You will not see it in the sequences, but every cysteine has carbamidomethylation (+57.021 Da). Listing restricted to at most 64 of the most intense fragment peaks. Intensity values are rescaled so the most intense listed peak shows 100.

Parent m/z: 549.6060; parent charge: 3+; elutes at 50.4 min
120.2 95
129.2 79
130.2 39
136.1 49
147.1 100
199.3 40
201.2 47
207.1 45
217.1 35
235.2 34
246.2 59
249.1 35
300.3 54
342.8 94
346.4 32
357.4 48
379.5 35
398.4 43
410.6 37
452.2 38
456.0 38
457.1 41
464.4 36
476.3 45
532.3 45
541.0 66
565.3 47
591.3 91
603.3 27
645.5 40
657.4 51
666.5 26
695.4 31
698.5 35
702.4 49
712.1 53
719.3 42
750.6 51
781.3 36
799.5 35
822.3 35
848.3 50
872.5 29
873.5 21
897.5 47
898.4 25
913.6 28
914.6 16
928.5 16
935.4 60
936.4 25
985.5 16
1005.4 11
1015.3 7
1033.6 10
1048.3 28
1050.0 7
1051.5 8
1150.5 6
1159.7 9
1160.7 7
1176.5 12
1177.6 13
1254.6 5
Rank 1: FSVHQLSEQDTEVK (0.99)
Formula: C71H111N19O26
Monoisotopic mass: 1645.7948 Da
Share of listed intensity explained: 39%
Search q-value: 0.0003
Organism: Danio rerio
Neutral mass: 1645.796 Da
Order taken from the database: T11-E12
Marked peaks: 147.1 is y1+; 120.2 is immonium F; 591.3 is y5+; 935.4 is y8+; 246.2 is y2+; 300.3 is b5++; 657.4 is y11++; 750.6 is y13++; 848.3 is y7+; 207.1 is a2+; 476.3 is y4+; 719.3 is y6+; 799.5 is b7+; 217.1 is b2-H2O+; 235.2 is b2+; 1048.3 is y9+; 936.4 is y8+ isotope; 928.5 is b8+; 1176.5 is y10+; 1254.6 is b11-H2O+

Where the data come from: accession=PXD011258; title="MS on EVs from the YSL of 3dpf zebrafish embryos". This one is from Danio rerio. Conditions of this sample: material: extracellular vesicles. The proteins had been digested by trypsin. Instrument: LTQ Orbitrap, HCD. Fragments were measured at unit resolution, so match them within 0.5 m/z.